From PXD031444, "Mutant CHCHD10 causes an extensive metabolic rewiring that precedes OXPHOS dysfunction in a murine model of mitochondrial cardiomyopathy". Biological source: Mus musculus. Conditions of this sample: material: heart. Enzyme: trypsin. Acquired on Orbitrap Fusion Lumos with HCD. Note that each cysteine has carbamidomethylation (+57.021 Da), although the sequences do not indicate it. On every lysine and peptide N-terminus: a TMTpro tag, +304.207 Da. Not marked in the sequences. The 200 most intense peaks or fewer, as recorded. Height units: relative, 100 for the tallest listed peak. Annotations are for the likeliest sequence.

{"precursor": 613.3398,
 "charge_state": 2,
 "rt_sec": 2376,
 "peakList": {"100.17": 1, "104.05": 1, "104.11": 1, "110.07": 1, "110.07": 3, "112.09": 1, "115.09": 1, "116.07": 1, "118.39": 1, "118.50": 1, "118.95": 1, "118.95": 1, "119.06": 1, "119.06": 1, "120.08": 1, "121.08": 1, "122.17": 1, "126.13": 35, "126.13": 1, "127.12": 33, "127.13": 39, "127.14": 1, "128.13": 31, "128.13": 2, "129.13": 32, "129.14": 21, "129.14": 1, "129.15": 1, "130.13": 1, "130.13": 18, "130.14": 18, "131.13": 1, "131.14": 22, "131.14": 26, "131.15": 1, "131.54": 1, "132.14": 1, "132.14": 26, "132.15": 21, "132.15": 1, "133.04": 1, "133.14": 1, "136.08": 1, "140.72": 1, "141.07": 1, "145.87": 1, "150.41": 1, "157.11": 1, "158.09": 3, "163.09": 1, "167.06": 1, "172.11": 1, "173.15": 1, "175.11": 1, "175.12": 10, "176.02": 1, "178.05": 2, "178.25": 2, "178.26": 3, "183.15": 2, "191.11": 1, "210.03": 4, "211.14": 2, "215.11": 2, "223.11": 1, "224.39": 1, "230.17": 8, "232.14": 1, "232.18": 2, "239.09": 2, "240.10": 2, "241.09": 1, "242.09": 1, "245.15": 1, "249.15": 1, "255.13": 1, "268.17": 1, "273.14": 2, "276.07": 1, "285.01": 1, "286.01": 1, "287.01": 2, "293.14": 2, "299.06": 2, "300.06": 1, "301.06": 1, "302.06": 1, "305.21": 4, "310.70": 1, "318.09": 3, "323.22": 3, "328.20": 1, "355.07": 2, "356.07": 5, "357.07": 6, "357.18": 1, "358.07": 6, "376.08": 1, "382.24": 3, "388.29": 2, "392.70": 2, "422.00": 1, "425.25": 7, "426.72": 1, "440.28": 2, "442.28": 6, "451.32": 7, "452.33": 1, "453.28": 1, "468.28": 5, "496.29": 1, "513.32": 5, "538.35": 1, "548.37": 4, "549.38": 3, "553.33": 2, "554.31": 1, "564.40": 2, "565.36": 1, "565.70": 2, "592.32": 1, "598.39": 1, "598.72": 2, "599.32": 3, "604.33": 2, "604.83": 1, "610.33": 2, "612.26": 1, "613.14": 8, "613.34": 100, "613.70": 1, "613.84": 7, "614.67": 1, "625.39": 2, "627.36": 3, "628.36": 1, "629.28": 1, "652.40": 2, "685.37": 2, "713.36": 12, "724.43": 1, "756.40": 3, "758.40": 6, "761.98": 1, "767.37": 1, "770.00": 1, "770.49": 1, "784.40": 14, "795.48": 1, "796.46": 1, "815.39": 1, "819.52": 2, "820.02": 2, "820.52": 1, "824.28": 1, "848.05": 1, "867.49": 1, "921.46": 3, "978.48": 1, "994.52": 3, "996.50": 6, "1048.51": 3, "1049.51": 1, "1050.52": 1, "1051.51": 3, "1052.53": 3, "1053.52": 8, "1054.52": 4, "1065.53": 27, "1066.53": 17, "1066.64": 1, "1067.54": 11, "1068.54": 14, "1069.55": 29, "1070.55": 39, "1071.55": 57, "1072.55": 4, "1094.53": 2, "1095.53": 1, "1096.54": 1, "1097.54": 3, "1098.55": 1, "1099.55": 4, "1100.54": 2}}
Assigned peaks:
  613.34 p++
  127.13 reporter
  126.13 reporter
  127.12 reporter
  129.13 reporter
  128.13 reporter
  131.14 reporter
  132.14 reporter
  131.14 reporter
  129.14 reporter
  132.15 reporter
  130.14 reporter
  130.13 reporter
  784.40 b4+
  713.36 b3+
  175.12 y1+
  613.84 p++ M+1
  425.25 y4-NH3+
  442.28 y4+
  758.40 y7+
  468.28 b1+
  513.32 y5+
  305.21 cleaved tag
  599.32 b2+
  627.36 y6+
  756.40 a4+
  158.09 y1-NH3+
  604.33 p-H2O++
  215.11 y2-NH3+
  128.13 reporter
  610.33 y6-NH3+
  440.28 a1+
  685.37 a3+
  112.09 imm R-NH3
  126.13 reporter
  132.14 reporter
  136.08 imm Y
  232.14 y2+
  496.29 y5-NH3+
  268.17 internal-PLG
  132.15 reporter
  328.20 y3-NH3+
  130.13 reporter
  604.83 p-NH3++
  157.11 y1-H2O+
  628.36 y6+ M+1
  767.37 b4-NH3+
  129.15 reporter
  127.14 reporter
  131.13 reporter
  131.15 reporter
  129.14 reporter
  133.14 reporter
  104.05 imm M
Top candidate: YMNAPLGR, probability 99%
Chemical formula: C48[13C]7H89N13[15N]2O14S
Theoretical neutral mass: 1224.6610 Da
Bonds covered: 6 of 7
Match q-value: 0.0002
Neutral mass: 1224.665 Da
Order taken from the database: P5-L6